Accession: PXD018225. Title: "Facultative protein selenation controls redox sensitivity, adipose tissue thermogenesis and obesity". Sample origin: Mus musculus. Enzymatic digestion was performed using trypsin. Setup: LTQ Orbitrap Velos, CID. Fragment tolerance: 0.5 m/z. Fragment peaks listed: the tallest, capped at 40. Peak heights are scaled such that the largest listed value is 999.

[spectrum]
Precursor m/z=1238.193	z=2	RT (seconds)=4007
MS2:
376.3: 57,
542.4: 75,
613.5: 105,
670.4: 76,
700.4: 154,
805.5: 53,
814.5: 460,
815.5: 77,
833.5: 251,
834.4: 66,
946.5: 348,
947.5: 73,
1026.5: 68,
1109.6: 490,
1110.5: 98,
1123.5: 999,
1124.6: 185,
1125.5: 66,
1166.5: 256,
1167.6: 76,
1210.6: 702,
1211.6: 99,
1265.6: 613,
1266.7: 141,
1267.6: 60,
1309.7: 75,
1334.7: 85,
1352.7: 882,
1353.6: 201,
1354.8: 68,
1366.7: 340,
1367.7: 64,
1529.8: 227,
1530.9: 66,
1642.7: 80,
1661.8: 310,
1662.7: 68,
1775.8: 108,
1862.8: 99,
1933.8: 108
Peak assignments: 376.3 y1; 700.4 y4; 814.5 y5; 1026.5 y7; 1123.5 y8; 1210.6 y9; 1309.7 y10; 1366.7 y11; 1529.8 y12; 1642.7 y13; 1862.8 y15; 1933.8 y16; 542.4 b3; 613.5 b4; 670.4 b5; 833.5 b6; 946.5 b7; 1109.6 b8; 1166.5 b9; 1265.6 b10; 1352.7 b11; 1661.8 b14; 1775.8 b15; 1334.7 b11-H2O; 805.5 a6; 834.4 b6 isotope; 947.5 b7 isotope; 1110.5 b8 isotope; 1124.6 y8 isotope; 1167.6 b9 isotope; 1211.6 y9 isotope; 1266.7 b10 isotope; 1353.6 b11 isotope; 1367.7 y11 isotope; 1530.9 y12 isotope; 1662.7 b14 isotope
First choice: (+229.16)-AQIAGYLYGVSPPDNPQVK(+229.16)
Confidence: almost certain, 99%
Monoisotopic mass: 2474.3575 Da | Explained intensity: 97% | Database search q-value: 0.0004 | From protein: Pre-mRNA-processing-splicing factor 8 (Prpf8, Q99PV0) | Location: 2122-2140 | Organism: Mus musculus | Order taken from the database: A1-I3, P13-D14, P16-V18